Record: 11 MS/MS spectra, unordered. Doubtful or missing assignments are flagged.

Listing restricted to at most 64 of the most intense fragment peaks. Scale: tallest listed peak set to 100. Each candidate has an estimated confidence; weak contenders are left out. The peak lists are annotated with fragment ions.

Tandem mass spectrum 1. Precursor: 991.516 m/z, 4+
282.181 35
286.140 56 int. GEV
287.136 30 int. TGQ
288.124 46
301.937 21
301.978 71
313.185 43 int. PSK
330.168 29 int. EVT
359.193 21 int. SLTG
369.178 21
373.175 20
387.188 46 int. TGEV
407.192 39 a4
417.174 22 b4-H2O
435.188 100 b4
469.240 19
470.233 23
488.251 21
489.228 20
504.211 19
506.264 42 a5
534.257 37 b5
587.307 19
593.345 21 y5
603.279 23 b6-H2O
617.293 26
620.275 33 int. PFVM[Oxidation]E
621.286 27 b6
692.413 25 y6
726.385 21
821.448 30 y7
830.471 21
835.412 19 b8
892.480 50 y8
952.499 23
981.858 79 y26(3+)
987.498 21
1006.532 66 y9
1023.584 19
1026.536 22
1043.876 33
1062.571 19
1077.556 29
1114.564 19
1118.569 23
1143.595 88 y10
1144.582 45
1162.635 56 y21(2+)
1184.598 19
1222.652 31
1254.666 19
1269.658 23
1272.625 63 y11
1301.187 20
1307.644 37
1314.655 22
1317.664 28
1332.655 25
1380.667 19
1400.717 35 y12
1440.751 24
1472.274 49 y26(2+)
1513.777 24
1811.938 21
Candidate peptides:
* FTGEVSLTGQPFVM[Oxidation]EPSKTVGQLLKEHNAEVTGFIR 0.90
Order taken from the database: F1-E4, L7-T8, G9-Q10, P11-E15, P16-L24, T32-R36

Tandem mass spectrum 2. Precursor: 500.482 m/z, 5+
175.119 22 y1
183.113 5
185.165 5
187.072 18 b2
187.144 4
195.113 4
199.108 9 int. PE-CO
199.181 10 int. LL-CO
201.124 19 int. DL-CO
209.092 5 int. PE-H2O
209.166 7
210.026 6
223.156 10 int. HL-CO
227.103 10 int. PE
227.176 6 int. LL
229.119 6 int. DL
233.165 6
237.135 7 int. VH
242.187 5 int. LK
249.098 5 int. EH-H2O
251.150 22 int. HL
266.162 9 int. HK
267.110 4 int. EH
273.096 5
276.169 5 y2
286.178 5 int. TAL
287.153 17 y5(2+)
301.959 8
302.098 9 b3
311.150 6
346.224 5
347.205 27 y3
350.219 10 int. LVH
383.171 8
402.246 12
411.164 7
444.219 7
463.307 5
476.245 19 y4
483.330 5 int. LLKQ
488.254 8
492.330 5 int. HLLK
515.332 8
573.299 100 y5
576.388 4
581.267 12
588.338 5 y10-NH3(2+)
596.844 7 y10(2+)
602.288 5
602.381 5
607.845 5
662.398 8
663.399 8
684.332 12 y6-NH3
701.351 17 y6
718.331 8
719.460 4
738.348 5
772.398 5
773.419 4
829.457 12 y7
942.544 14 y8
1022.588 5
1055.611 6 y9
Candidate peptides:
* ADDLEHKTALLVHLLKQPEATR 0.99
Order taken from the database: A1-D2, L4-V12

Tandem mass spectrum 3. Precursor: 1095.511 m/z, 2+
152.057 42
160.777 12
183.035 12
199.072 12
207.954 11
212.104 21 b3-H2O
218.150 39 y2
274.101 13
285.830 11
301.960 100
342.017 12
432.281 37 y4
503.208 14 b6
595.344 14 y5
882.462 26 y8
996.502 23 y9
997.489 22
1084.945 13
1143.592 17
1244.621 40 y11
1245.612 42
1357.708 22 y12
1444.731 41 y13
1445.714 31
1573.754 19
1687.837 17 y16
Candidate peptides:
* AASEGSDGASLTFNGTEYTIAK 0.90
Order taken from the database: A1-S6, D7-A9, T12-F13, G15-E17, T19-I20, A21-K22

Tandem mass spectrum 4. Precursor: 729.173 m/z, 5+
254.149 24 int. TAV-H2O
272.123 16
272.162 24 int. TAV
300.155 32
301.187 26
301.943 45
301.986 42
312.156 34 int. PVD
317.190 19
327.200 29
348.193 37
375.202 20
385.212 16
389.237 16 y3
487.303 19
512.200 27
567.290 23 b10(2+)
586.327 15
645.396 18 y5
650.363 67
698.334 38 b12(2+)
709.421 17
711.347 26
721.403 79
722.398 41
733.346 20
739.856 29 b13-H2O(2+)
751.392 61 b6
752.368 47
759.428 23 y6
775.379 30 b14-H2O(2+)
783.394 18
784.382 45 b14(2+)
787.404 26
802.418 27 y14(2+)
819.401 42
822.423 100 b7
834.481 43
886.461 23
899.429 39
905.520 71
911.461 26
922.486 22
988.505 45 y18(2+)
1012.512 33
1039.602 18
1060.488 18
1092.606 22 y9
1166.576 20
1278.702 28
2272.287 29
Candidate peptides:
* LENRTHAPVDFDTAVASTITSHDAGYINKQLEK 0.90
Order taken from the database: L1-H6, P8-D10, F11-D12, T13-A14, A16-I19, T20-A24, G25-I27, K29-Q30, L31-K33

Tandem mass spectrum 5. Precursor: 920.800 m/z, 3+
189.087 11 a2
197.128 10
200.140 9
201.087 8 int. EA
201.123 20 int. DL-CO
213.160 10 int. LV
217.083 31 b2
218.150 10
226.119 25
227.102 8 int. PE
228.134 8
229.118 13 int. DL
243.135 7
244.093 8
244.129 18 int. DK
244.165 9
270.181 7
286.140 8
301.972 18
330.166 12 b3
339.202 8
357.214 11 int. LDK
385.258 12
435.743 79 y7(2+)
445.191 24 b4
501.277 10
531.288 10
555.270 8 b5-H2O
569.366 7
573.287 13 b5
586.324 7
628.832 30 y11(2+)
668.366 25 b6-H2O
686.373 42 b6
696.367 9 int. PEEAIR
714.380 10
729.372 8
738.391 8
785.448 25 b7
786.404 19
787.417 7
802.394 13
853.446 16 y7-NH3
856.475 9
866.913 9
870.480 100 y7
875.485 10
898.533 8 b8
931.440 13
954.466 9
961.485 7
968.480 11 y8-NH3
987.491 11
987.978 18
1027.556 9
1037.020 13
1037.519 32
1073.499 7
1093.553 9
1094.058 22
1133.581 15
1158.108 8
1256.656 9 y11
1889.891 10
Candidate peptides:
* TDLDKLVIDM[Oxidation]ETNGTLDPEEAIRR 0.90
Order taken from the database: T1-D2, D9-N13, G14-D17, P18-R24

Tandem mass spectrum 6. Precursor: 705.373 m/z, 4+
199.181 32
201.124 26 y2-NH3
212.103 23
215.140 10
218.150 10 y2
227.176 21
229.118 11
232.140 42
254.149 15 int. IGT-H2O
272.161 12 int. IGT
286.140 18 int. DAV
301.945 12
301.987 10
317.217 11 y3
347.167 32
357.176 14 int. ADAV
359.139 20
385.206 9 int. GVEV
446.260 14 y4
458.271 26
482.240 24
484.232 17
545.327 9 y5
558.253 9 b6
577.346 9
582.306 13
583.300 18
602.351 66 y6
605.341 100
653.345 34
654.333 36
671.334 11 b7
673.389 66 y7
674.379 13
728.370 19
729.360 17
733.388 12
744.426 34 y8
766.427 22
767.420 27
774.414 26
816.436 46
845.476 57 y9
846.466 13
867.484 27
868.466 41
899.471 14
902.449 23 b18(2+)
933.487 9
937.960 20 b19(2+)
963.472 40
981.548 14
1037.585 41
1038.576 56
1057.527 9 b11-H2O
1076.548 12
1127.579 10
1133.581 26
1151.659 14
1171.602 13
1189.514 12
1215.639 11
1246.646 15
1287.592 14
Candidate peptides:
* AGDEGKLFGSIGTRDIADAVTAAGVEVAK 0.90
Order taken from the database: A1-K6, F8-D18, A28-K29

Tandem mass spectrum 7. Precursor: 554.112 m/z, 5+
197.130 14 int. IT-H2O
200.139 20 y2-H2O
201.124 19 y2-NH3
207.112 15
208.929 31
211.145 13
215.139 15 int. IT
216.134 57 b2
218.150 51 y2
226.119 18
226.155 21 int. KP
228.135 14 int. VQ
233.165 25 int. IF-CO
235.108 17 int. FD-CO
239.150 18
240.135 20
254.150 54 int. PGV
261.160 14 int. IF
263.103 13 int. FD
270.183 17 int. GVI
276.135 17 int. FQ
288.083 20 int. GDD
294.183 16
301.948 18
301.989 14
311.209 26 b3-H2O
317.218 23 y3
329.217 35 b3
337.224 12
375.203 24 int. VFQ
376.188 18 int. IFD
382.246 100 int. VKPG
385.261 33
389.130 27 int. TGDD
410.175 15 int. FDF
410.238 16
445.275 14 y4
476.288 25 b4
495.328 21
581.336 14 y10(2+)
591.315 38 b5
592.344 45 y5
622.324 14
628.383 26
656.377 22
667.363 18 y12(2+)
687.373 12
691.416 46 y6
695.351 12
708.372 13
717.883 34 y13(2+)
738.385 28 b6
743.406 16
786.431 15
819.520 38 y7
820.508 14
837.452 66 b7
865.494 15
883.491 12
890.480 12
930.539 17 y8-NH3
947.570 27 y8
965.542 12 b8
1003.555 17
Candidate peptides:
* SKIFDFVKPGVITGDDVQKVFQVAK isolated at M+1 0.90
Order taken from the database: S1-K2, P9-I12, G14-D15, D16-V17, A24-K25

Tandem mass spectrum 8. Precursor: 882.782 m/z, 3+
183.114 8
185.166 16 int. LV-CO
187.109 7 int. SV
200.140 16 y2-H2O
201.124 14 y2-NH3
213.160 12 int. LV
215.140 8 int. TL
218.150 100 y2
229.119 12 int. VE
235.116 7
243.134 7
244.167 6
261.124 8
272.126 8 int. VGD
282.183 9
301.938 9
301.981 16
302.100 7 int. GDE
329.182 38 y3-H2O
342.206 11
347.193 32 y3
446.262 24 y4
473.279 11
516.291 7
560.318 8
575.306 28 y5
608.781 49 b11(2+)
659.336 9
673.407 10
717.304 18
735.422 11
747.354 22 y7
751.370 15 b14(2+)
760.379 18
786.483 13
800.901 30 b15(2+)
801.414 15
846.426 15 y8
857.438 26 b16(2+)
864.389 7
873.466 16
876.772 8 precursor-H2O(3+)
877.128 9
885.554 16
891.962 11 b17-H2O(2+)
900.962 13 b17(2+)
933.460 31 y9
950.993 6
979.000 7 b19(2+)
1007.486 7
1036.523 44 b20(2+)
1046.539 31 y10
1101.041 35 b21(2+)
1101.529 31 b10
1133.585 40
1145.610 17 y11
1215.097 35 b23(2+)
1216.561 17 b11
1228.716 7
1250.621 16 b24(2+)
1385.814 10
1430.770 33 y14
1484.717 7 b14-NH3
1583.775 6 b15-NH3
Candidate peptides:
* ASEASRDRVEDATLVLSVGDEVEAK 0.99
Order taken from the database: A1-E10, A12-L14

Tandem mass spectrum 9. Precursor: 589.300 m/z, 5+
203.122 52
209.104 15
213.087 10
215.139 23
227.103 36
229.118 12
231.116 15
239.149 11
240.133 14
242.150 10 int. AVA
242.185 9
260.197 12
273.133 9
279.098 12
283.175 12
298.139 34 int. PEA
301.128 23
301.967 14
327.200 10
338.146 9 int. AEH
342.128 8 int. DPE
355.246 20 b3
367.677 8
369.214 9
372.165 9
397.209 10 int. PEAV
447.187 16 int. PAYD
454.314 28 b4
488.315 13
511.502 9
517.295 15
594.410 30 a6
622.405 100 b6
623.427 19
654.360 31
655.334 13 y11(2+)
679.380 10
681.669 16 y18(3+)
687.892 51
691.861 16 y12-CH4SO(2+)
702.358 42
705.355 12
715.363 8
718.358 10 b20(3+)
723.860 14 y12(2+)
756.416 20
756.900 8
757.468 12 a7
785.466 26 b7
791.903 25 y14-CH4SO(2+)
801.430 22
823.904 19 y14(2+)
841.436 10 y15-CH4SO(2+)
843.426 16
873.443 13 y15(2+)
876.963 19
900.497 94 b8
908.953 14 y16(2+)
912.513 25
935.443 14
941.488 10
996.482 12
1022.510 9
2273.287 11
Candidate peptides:
* VVRVPAYDPEAVAEHAIGM[Oxidation]MMTLNRR 0.30
* VVRVPAYDPEAVAEHAIGMM[Oxidation]MTLNRR 0.30
* VVRVPAYDPEAVAEHAIGMMM[Oxidation]TLNRR 0.30

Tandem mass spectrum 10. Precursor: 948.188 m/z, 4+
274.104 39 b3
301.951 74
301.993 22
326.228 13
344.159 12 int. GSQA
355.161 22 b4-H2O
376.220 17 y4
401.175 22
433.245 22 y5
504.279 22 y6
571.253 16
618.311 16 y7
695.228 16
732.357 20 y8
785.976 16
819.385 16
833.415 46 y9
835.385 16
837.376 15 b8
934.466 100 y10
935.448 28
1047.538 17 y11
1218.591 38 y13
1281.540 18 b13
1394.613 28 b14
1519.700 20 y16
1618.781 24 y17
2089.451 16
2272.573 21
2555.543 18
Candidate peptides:
* DGTVSFETDSAGNITIGGSQAYVDDAGNLTTNNAGSAAK 0.90
Order taken from the database: D1-T3, V4-T8, D9-N13, T15-Y22, D24-A26, G27-N28, S36-K39

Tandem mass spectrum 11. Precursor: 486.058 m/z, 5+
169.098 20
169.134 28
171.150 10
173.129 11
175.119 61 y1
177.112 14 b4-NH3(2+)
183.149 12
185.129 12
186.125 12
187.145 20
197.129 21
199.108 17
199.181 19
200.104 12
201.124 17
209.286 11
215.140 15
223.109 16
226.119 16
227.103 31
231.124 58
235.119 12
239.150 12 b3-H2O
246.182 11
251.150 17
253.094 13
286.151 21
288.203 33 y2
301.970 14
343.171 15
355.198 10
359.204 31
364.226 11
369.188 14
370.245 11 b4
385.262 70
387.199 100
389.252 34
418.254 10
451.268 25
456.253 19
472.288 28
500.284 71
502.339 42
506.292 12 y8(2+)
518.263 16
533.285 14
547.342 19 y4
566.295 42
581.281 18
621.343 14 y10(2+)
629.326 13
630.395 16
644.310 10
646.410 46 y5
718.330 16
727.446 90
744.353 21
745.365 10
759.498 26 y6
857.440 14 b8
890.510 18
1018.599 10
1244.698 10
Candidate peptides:
* AGKITEQEAQEMVDHLVMKLR 0.90
Order taken from the database: A1-I4, T5-E8, A9-E11, M12-V13, D14-H15, M18-K19

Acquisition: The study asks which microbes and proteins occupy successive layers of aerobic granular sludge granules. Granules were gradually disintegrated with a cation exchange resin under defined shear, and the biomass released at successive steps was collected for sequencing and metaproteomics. Digest: trypsin. Recorded on Q Exactive HF.